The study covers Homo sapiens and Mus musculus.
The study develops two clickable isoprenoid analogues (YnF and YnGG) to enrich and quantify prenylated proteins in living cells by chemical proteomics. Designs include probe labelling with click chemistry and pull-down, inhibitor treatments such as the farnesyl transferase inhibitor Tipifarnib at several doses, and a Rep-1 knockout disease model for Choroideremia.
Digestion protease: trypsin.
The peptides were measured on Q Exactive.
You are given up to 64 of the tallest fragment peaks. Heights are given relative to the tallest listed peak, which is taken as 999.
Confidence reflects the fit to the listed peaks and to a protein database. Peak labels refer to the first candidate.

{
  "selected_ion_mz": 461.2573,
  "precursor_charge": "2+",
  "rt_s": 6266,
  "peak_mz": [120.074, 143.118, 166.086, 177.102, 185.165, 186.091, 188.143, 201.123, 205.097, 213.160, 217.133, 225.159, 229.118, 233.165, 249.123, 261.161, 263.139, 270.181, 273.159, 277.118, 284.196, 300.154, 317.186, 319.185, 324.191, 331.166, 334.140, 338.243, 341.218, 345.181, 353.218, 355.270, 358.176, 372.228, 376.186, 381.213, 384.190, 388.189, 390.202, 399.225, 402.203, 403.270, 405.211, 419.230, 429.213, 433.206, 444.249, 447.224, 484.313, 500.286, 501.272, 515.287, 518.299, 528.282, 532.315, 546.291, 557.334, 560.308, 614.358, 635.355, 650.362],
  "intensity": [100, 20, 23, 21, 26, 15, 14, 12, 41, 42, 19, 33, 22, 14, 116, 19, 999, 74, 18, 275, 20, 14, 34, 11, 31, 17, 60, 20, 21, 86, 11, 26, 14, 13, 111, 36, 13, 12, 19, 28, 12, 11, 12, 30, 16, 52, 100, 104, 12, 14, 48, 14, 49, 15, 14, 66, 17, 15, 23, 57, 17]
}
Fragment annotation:
y1+	166.086
y2+	263.139
b2+	277.118
b3+	376.186
b5+	546.291
b3-H2O+	358.176
b5-H2O+	528.282
a2+	249.123
a5+	518.299
int. VL-CO	185.165
int. EV-CO	201.123
int. VL	213.160
int. EV	229.118
int. VLG	270.181
int. LGI	284.196
int. EVLG	399.225
Possible peptides:
* FEVLGIPF (95%)
Modifications: none
Calculated monoisotopic mass: 920.5008 Da
Matched intensity: 59%
Bonds covered: 5 of 7
Protein: Ras-related protein Rab-34 (RAB34, Q9BZG1)
Location: 94-101
Species: Homo sapiens
Observed mass: 920.500 Da
Peptide ends: one end was not made by the enzyme
Residues whose order the peaks leave open: F1-E2, L4-G5